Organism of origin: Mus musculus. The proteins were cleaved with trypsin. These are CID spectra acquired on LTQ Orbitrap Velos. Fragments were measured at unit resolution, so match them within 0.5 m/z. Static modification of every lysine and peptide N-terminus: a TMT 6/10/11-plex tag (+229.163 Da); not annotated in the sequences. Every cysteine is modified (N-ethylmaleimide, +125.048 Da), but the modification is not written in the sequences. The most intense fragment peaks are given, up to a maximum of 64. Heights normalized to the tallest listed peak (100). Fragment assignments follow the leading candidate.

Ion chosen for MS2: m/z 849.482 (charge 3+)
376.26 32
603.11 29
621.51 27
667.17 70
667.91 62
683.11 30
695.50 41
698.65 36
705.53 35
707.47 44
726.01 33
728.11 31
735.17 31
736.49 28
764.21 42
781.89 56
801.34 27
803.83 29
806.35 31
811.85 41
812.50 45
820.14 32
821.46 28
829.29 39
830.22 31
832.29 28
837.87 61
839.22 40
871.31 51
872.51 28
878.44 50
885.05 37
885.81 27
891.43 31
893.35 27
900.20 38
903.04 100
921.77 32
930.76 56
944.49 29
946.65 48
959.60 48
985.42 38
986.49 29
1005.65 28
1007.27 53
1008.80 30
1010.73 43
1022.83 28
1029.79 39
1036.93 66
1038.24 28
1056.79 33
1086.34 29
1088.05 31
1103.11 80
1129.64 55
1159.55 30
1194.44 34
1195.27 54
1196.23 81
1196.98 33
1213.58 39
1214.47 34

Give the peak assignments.
376.26 y1 | 705.53 y4 | 603.11 y7++ | 667.91 y8++ | 781.89 y10++ | 839.22 y11++ | 1010.73 y13++ | 985.42 b6 | 1213.58 b8 | 707.47 b10++ | 921.77 b12++ | 1036.93 b14++ | 1086.34 b15++ | 986.49 b6 iso1 | 1214.47 b8 iso1

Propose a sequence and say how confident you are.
{"ILACDDLDEAAKMVVK": "confident"}